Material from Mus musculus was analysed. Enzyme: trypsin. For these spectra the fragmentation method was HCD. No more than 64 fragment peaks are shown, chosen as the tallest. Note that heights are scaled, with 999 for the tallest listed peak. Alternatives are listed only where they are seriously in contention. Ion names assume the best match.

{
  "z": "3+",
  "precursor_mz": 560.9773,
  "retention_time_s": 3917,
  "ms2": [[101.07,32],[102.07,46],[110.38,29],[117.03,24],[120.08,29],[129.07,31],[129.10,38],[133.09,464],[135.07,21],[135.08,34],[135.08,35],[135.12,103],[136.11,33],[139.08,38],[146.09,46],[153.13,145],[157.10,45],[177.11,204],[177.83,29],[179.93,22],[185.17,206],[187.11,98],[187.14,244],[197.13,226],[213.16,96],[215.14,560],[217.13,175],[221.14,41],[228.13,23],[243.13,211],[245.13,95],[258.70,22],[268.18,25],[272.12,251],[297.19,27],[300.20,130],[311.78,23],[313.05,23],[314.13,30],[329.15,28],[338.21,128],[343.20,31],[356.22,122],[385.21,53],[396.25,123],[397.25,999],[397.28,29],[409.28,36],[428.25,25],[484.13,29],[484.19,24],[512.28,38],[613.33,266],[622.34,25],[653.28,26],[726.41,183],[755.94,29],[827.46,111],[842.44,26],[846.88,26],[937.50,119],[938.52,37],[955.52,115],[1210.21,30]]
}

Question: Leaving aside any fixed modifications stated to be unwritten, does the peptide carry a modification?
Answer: Yes, namely a heavy SILAC label on K16.

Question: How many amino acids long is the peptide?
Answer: Peptide length = 16 residues.

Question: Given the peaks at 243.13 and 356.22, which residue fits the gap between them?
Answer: The gap is 113.09, which matches leucine or isoleucine (L/I), residue mass 113.08.

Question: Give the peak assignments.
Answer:
153.13	y1 +K(+6)
300.20	y2 +F
397.25	y3 +P
512.28	y4 +D
613.33	y5 +T
827.46	y7 +TI
243.13	b2 +EI
356.22	b3 +L
955.52	b10
135.12	y1-18
136.11	y1-17
338.21	b3-18
937.50	b10-18
215.14	a2
101.07	internal GA-28
129.07	internal GA
129.10	internal VG-28
157.10	internal VG
185.17	internal LV-28
213.16	internal LV
217.13	internal PF-28
228.13	internal VGA
245.13	internal PF
272.12	internal VGD
314.13	internal TDP
329.15	internal GDVG
343.20	internal GATI
385.21	internal LVGD
120.08	F immonium

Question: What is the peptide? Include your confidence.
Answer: EILVGDVGATITDPFK(+6), probability 99%

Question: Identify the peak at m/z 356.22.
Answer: What appears at m/z 356.22 is b3, namely the first 3 residues (EIL), charge 1+.

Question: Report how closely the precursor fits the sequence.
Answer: Theory gives m/z 560.9765; the error is then +1.4 ppm.